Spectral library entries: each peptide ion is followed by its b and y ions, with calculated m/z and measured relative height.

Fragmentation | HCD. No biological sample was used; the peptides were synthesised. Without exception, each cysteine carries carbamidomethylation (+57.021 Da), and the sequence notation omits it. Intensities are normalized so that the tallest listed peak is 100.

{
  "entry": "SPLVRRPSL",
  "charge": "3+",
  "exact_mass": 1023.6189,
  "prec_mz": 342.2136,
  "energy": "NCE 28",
  "mz": [185.0921, 316.1867, 355.2270, 364.2323, 403.7534, 420.7743, 469.3007, 472.2878],
  "intensity": [3, 2, 1, 41, 3, 94, 100, 1],
  "annotation": ["b2", "y3", "b6++", "y6++", "b7++", "y7++", "y8++", "y4"]
}

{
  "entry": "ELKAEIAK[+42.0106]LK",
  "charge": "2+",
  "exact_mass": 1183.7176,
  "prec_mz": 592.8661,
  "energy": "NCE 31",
  "mz": [147.1128, 243.1339, 260.1969, 371.2289, 430.3024, 442.2660, 471.8028, 501.3395, 528.3448, 571.3086, 614.4236, 684.3926, 743.4662, 755.4298, 814.5033, 925.5353, 942.5983, 1038.6194],
  "intensity": [15, 4, 14, 3, 14, 13, 82, 26, 19, 4, 27, 3, 47, 3, 100, 4, 24, 2],
  "annotation": ["y1", "b2", "y2", "b3", "y3", "b4", "y8++", "y4", "y9++", "b5", "y5", "b6", "y6", "b7", "y7", "b8", "y8", "b9"]
}

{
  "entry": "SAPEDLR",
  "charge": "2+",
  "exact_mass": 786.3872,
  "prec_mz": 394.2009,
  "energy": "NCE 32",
  "mz": [159.0764, 175.1190, 288.2030, 315.1663, 403.2299, 532.2725, 629.3253],
  "intensity": [15, 13, 100, 66, 27, 52, 49],
  "annotation": ["b2", "y1", "y2", "y5++", "y3", "y4", "y5"]
}

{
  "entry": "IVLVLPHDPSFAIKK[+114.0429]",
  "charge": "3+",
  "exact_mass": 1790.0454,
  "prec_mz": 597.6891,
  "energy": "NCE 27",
  "mz": [213.1598, 261.1557, 326.2438, 389.2507, 425.3122, 452.7662, 502.3347, 536.3135, 573.3719, 578.8091, 627.3355, 683.8775, 733.4117, 789.9537, 839.4880, 904.5251, 1019.5520, 1253.6637],
  "intensity": [46, 10, 11, 7, 3, 3, 3, 2, 3, 11, 68, 26, 25, 100, 16, 17, 5, 9],
  "annotation": ["b2", "y1", "b3", "y2", "b4", "y7++", "y3", "b10++", "y4", "y9++", "y10++", "y11++", "y12++", "y13++", "y14++", "y7", "y8", "y10"]
}

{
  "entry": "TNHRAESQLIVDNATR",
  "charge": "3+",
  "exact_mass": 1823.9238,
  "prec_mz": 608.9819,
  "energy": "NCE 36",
  "mz": [175.1190, 216.0979, 276.1666, 347.2037, 353.1568, 355.1725, 398.6884, 461.2467, 462.7177, 509.2579, 519.2598, 575.8018, 576.2736, 580.2950, 675.3420, 709.3376, 736.8944, 788.4261, 796.3696, 805.4239, 901.5101, 924.4282, 1037.5123, 1116.6007, 1150.5963],
  "intensity": [12, 8, 3, 4, 3, 14, 13, 50, 50, 4, 20, 2, 48, 2, 100, 14, 4, 54, 10, 10, 19, 37, 21, 1, 3],
  "annotation": ["y1", "b2", "y2", "y3", "b3", "b6++", "b7++", "y4", "b8++", "b4", "b9++", "b10++", "y5", "b5", "y6", "b6", "y13++", "y7", "b7", "y14++", "y8", "b8", "b9", "y10", "b10"]
}